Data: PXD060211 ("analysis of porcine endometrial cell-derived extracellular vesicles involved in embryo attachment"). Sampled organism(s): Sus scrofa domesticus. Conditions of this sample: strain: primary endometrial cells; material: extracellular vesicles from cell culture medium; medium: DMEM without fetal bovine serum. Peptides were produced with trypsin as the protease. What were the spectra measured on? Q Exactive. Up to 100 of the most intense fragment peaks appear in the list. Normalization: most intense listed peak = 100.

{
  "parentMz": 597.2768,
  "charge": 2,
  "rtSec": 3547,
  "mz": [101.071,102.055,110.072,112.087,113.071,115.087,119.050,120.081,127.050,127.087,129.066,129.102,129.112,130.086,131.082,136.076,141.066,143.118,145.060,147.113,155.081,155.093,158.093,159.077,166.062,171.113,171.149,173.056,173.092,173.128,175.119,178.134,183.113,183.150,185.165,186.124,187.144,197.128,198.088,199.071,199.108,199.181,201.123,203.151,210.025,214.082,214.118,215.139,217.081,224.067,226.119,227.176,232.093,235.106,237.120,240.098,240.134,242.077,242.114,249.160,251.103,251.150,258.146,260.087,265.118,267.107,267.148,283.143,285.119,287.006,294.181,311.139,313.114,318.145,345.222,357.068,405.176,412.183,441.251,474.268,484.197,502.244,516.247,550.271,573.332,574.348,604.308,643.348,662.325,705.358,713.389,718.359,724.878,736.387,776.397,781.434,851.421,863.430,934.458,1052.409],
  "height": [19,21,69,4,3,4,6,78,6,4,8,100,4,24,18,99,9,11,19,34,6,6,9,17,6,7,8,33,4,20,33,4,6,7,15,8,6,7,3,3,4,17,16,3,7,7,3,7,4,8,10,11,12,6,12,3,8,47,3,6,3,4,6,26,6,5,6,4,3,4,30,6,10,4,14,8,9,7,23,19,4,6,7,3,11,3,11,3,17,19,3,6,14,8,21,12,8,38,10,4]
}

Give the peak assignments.
120.081 immonium F; 129.102 y1-H2O; 130.086 y1-NH3; 131.082 int SA-CO; 136.076 immonium Y; 141.066 int SA-H2O; 145.060 a2; 147.113 y1; 155.081 int AT-H2O; 159.077 int SA; 173.056 b2; 173.092 int AT; 232.093 a3; 242.077 b3-H2O; 260.087 b3; 265.118 int TY; 283.143 int YF-CO; 294.181 y2; 311.139 int YF; 313.114 b4-H2O; 412.183 int TYF; 441.251 y3; 502.244 y9-H2O 2+; 604.308 y4; 705.358 y5; 776.397 y6; 863.430 y7; 934.458 y8

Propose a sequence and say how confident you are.
#1 DGSASATYFFK [almost certain]

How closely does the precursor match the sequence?
-0.8 ppm, based on a calculated m/z of 597.2773.

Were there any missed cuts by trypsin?
Zero missed sites.